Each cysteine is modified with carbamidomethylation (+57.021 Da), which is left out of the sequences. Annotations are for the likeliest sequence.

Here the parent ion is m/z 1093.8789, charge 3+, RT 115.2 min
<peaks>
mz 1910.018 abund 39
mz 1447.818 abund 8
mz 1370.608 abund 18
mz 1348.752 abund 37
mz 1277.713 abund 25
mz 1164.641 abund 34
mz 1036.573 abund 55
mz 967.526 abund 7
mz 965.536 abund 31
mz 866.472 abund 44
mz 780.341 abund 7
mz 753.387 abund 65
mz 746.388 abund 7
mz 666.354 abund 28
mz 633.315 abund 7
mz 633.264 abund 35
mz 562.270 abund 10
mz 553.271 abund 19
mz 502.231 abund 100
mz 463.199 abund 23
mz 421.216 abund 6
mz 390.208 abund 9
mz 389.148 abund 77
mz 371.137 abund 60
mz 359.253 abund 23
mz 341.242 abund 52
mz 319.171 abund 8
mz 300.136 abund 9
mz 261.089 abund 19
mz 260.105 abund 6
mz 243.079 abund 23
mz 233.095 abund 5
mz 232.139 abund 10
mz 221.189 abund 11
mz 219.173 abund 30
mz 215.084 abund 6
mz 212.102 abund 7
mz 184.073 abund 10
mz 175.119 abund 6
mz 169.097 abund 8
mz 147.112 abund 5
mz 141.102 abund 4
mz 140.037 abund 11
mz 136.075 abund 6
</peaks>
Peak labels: 175.119 -> y1 +R; 232.139 -> y2 +G; 319.171 -> y3 +S; 390.208 -> y4 +A; 553.271 -> y5 +Y; 666.354 -> y6 +L; 753.387 -> y7 +S; 866.472 -> y8 +L; 965.536 -> y9 +V; 1036.573 -> y10 +A; 1164.641 -> y11 +Q; 1277.713 -> y12 +I; 1348.752 -> y13 +A; 1447.818 -> y14 +V; 1910.018 -> y18; 261.089 -> b2 +[Formyl]-MT; 389.148 -> b3 +Q; 502.231 -> b4 +I; 633.264 -> b5 +M; 780.341 -> b6 +F; 1370.608 -> b11; 243.079 -> b2-H2O; 371.137 -> b3-H2O; 233.095 -> a2; 141.102 -> int. PA-CO; 169.097 -> int. PA; 300.136 -> int. PAM; 463.199 -> int. PAMY; 562.270 -> int. PAMYV; 136.075 -> imm(Y)
First choice: [Formyl]-MTQIMFETFNVPAMYVAIQAVLSLYASGR
Match confidence: fairly high, 90%
Formula: C149H231N35O42S3
Precursor mass error: -0.9 ppm
Intensity explained: 81%
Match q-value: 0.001
Measured neutral mass: 3278.615 Da

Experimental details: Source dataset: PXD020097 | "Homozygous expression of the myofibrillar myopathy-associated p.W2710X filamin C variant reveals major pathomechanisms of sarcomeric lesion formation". Sample origin: Mus musculus. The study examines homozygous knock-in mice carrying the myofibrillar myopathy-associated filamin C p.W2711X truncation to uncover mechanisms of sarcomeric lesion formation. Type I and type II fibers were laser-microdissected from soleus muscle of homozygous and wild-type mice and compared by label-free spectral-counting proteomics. Recorded for this sample: material: soleus muscle fiber sarcoplasm, laser-microdissected; extract: tryptic digest. The protease here was trypsin. For these measurements the instrument was Q Exactive.